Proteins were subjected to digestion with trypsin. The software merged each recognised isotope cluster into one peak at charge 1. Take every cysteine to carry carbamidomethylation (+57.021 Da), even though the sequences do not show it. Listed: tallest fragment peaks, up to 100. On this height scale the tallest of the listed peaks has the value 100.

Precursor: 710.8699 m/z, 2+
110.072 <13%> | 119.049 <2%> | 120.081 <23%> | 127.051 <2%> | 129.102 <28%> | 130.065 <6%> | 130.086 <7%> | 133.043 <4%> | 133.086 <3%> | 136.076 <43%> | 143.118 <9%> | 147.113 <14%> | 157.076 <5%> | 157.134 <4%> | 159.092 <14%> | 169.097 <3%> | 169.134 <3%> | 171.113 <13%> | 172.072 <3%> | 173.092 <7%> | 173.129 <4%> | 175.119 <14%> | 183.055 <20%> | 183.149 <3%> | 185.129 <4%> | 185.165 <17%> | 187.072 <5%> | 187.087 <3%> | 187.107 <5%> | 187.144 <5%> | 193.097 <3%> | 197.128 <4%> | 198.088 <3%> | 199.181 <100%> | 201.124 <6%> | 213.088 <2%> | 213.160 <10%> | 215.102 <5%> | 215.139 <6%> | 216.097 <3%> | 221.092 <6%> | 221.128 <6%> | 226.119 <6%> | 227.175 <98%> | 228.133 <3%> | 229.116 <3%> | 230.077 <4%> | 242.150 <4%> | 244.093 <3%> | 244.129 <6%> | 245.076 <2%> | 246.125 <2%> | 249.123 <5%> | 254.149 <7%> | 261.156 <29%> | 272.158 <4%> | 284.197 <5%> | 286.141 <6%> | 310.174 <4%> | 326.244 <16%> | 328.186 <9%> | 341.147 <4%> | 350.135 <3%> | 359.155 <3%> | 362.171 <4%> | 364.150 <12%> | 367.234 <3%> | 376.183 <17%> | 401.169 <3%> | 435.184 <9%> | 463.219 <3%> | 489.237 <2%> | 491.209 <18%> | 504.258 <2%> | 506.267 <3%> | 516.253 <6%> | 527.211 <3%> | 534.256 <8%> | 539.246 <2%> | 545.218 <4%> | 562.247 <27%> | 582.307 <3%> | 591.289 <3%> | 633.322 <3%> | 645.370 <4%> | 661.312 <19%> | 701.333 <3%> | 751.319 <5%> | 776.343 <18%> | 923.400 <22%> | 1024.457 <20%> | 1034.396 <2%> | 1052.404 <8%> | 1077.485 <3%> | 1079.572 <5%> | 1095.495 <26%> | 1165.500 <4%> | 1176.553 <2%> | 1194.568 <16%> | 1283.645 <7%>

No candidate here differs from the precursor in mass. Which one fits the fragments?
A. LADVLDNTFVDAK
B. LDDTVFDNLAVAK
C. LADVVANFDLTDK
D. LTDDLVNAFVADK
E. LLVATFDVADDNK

The answer is LLVATFDVADDNK, option E. Matches among the b and y ions: 2 for A, 2 for B, 3 for C, 2 for D and 12 for E.

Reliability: almost certain
Assignments: 199.181 a2; 227.175 b2; 261.156 y2; 129.102 y1-18; 562.247 y5; 1095.495 y10; 120.081 immonium F; 1024.457 y9; 661.312 y6; 491.209 y4; 776.343 y7; 185.165 LV-28 internal; 376.183 y3; 326.244 b3; 1194.568 y11; 147.113 y1; 171.113 VA internal; 364.150 TFD internal; 213.160 LV internal; 143.118 VA-28 internal; 435.184 ATFD internal; 130.086 y1-17; 173.092 AT internal; 254.149 VAT-18 internal; 221.128 TF-28 internal; 244.129 y2-17; 286.141 DVA internal; 187.107 DV-28 internal; 215.102 DV internal; 284.197 LVA internal; 187.072 AD internal; 249.123 TF internal; 230.077 DN internal; 272.158 VAT internal; 362.171 FDV internal; 545.218 y5-17; 401.169 DVAD internal; 463.219 TFDV internal; 359.155 y3-17; 1077.485 y10-18; 1176.553 y11-18; 539.246 y10-18^2+